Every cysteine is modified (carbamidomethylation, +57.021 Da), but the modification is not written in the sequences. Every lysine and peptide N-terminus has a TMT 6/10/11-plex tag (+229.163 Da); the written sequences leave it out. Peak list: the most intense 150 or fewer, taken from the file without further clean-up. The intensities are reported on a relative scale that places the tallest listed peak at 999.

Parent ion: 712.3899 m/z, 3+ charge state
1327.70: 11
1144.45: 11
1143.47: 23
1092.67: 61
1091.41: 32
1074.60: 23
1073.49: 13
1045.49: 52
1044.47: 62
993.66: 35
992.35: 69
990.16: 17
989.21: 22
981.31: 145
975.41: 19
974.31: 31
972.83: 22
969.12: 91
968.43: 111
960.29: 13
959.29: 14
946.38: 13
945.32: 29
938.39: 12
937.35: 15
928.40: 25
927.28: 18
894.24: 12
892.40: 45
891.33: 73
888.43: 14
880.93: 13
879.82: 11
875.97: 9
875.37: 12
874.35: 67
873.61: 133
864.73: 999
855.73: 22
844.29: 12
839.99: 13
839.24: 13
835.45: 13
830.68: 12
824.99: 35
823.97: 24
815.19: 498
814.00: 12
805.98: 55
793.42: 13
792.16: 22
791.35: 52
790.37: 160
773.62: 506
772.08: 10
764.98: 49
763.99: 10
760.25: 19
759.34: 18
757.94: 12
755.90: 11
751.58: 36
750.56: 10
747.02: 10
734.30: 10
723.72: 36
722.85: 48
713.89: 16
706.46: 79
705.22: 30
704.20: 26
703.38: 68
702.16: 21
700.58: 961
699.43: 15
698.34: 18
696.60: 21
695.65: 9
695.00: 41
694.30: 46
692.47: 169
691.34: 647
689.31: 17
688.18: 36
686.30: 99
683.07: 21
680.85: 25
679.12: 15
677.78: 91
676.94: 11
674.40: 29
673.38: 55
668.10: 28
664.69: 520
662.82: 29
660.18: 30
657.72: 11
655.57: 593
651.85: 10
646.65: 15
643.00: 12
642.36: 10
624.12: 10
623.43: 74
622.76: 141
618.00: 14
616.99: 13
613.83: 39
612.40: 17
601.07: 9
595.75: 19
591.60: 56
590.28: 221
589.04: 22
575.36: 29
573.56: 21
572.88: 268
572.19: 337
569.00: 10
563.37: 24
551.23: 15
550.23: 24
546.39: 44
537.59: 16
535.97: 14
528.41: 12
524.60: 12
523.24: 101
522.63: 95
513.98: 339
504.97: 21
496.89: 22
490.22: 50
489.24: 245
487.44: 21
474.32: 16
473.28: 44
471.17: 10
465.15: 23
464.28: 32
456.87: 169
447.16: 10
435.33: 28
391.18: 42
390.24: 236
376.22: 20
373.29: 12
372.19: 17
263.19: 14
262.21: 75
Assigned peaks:
- 864.73: b15-H2O++
- 691.34: y6
- 773.62: b13++
- 815.19: b14-H2O++
- 572.19: b9++
- 489.24: y4
- 390.24: y3
- 590.28: y5
- 692.47: y6 13C
- 790.37: y7
- 981.31: b17++
- 622.76: b10++
- 873.61: b15++
- 523.24: b8++
- 262.21: y2
- 1044.47: b8
- 791.35: y7 13C
- 1045.49: b8 13C
- 490.22: y4 13C
- 722.85: b12++
- 546.39: y10++
- 391.18: y3 13C
- 575.36: b3
- 823.97: b14++
- 496.89: y9++
Ranking: {"TIMPDGTVVTTVTTVQSR": "99%"}
Molecular formula: C88[13C]4H160N23[15N]O31S
Mass error: -1.3 ppm
Bond coverage: 11 of 17
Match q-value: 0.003
Measured neutral mass: 2134.148 Da
Residues the ladder does not order: T1-M3, P4-V8

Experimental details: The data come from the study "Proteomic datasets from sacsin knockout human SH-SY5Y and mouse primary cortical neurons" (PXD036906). This sample is of Mus musculus origin. Proteolytic enzyme: trypsin. Ion dissociation was performed by CID. MS2 resolution: low (0.5 m/z tolerance).